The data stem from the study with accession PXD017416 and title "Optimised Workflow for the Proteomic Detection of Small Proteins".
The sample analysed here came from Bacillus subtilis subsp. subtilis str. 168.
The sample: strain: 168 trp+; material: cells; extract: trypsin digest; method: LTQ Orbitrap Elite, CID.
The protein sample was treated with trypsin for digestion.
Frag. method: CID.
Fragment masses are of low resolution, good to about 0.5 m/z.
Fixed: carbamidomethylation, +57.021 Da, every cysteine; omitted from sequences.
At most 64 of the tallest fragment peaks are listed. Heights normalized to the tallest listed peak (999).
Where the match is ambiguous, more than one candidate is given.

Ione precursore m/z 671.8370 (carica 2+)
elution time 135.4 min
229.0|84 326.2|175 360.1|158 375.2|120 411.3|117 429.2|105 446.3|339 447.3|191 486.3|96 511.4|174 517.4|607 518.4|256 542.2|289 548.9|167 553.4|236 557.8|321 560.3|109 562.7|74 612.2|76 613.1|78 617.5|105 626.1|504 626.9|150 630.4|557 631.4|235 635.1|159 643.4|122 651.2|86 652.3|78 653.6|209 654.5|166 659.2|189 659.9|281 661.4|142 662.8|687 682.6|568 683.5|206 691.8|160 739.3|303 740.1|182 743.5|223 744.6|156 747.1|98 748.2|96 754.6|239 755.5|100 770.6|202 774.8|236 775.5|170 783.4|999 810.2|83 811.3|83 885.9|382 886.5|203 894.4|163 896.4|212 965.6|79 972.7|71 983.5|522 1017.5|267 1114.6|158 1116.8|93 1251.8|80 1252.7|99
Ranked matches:
- DIMSLTENLVAH (very strong, 99%)
Theoretical neutral mass: 1341.6599 Da
Precursor mass error: -0.3 ppm
Explained intensity: 41%
Bond coverage: 7 of 11
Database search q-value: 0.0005
Protein match: Lysine--tRNA ligase (lysS, P37477)
Cleavage: one end was not made by the enzyme
Labelled peaks: y3 (326.2), y5 (553.4), y6 (682.6), y7 (783.4), y8 (896.4), y9 (983.5), y10 (1114.6), y10^2 (557.8), b2 (229.0), b3 (360.1), b5 (560.3), b6 (661.4), b9 (1017.5), y9-H2O (965.6), b4-H2O (429.2), b5-H2O (542.2), b6-H2O (643.4), b8-H2O (886.5), parent-H2O^2 (662.8), y6 13C (683.5)